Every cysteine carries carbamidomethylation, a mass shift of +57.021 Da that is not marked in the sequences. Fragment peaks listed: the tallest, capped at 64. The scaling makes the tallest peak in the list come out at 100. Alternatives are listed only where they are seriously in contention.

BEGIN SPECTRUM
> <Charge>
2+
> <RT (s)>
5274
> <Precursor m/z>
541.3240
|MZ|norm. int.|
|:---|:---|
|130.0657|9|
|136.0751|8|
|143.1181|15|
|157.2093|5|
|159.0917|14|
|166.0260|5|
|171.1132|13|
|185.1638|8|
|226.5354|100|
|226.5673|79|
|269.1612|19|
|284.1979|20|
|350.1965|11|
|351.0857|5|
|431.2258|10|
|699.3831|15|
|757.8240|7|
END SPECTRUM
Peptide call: GIYGAVFKVK 0.60
Neutral mass: 1080.633 Da
Peaks accounted for:
| m/z | ion |
|---|---|
| 136.0751 | immonium Y |
| 143.1181 | a2 |
| 171.1132 | b2 |

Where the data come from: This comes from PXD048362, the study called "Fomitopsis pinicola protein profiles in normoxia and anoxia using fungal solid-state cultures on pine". The sample originates from Fomitopsis pinicola. The peptides come from proteins digested with trypsin. What were the spectra measured on? Orbitrap Exploris 480.